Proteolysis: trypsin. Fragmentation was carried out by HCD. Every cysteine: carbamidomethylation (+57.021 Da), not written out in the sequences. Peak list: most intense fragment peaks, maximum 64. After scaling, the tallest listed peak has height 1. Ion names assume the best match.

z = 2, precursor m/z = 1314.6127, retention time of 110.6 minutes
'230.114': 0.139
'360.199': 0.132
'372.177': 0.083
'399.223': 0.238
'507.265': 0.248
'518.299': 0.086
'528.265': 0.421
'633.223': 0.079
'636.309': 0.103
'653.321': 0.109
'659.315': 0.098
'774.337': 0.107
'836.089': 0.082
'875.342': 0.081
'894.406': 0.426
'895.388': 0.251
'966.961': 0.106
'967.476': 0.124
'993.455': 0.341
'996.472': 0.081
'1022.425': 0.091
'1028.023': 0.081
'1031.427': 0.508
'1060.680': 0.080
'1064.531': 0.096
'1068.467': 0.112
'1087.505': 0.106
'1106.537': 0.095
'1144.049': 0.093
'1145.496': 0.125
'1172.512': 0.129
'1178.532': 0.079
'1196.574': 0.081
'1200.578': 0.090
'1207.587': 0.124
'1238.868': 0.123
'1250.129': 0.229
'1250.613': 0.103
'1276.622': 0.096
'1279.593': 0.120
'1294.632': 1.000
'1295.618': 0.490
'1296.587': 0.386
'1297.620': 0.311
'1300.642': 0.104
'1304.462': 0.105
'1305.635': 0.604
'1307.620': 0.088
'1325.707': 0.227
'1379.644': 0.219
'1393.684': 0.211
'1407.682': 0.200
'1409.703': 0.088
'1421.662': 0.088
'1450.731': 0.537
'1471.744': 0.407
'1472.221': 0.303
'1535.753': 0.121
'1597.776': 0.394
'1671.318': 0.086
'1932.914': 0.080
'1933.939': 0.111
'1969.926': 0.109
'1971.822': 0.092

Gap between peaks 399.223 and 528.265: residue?
Taking the difference yields 129.042, in agreement with glutamate (E), residue mass 129.043.

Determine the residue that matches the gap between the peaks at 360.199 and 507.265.
Here the gap is 147.066, a match for phenylalanine (F) with its residue mass of 147.068.

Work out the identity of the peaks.
- 360.199: y3+
- 372.177: LEE internal
- 399.223: b3+
- 507.265: y4+
- 528.265: b4+
- 636.309: y5+
- 659.315: b5+
- 774.337: b6+
- 894.406: y7+
- 993.455: y8+
- 1031.427: b8+
- 1106.537: y9+
- 1207.587: y10+
- 1276.622: y11-H2O+
- 1294.632: y11+
- 1393.684: y12+
- 1450.731: y13+
- 1597.776: y14+
- 1969.926: y17+

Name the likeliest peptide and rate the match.
(+43.01)-LLEEMDQEFGVSTLVEEEFGQR, 99%

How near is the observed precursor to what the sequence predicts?
The error is +1.8 ppm, given a calculated m/z of 1314.6103.

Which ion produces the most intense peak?
The peak at m/z 1294.632 is y11+: the last 11 residues (STLVEEEFGQR), charge 1+.

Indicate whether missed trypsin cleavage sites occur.
No missed cleavages.

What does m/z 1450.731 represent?
It is y13+ at m/z 1450.731: the last 13 residues (GVSTLVEEEFGQR), charge 1+.